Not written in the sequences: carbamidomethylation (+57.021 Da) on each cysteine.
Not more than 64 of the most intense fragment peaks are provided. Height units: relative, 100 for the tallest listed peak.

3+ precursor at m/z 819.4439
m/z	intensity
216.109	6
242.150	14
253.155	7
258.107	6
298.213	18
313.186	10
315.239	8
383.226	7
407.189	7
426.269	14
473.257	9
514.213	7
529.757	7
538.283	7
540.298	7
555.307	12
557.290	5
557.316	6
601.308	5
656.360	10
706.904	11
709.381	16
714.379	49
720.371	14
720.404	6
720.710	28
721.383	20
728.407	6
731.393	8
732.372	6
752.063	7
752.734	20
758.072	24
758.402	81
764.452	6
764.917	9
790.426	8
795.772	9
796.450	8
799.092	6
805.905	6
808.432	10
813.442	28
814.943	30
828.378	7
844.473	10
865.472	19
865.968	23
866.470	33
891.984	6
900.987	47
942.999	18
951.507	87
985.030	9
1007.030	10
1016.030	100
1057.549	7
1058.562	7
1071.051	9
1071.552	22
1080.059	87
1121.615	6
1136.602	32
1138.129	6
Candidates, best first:
1. ALLQETATTDAIREVIELVDAGK, 90%
Modified residues: none
Chemical formula: C106H182N28O38
Monoisotopic mass: 2455.3170 Da
Precursor error: -2.9 ppm
Backbone bonds with an ion: 10 of 22
Order not fixed by the main ion series: A1-L2, T9-D10, A11-V15, E17-K23
Interpreted peaks: 731.393 (y7) | 844.473 (y8) | 706.904 (y13++) | 814.943 (y15++) | 865.472 (y16++) | 900.987 (y17++) | 951.507 (y18++) | 1016.030 (y19++) | 1080.059 (y20++) | 720.371 (y20+++) | 1136.602 (y21++) | 758.072 (y21+++) | 298.213 (b3) | 426.269 (b4) | 555.307 (b5) | 656.360 (b6) | 891.984 (y17-H2O++) | 942.999 (y18-NH3++) | 1007.030 (y19-H2O++) | 1071.051 (y20-H2O++) | 1071.552 (y20-NH3++) | 538.283 (b5-NH3) | 709.381 (b7-H2O) | 813.442 (precursor-H2O+++) | 242.150 (internal LQ) | 258.107 (internal QE) | 720.710 (y20+++ isotope) | 865.968 (y16++ isotope) | 866.470 (y16++ 2nd isotope)

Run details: Sample species: Flavobacterium sp. F52. Sample conditions: strain: DSM2064 (UW101); material: whole cells; medium: minimal A medium with xyloglucan. The protein sample was treated with trypsin for digestion. Tandem mass spectra were obtained on Orbitrap Fusion.